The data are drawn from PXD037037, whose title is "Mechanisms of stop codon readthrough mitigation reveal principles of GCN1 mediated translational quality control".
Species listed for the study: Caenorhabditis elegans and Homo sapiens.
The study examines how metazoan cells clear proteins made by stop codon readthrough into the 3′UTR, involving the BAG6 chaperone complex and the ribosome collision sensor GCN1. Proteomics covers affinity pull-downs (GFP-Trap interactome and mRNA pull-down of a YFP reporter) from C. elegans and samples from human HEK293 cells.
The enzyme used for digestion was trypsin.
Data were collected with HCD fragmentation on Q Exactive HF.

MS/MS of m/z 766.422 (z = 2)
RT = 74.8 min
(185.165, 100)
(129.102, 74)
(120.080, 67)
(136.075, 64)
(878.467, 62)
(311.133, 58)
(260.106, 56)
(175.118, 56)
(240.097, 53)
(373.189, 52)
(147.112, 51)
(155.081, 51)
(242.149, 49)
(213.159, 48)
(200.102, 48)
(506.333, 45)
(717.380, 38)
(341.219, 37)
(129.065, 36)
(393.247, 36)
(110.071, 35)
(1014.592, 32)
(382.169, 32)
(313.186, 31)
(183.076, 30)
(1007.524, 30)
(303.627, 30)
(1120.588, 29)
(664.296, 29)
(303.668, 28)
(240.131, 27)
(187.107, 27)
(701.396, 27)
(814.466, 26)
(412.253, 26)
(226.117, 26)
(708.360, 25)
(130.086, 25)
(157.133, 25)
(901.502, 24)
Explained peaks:
* 185.165 = a_2
* 129.102 = y_1-H2O
* 878.467 = y_7
* 147.112 = y_1
* 213.159 = b_2
* 341.219 = b_3
* 313.186 = int. LQA
* 1007.524 = y_8
* 1120.588 = y_9
* 814.466 = y_7-CH4SO
* 412.253 = b_4
* 708.360 = y_5
* 130.086 = y_1-NH3
Hits:
1) VLQALEGLK[Carboxymethyl]M[Oxidation]VEK | 70%
Measured neutral mass: 1530.829 Da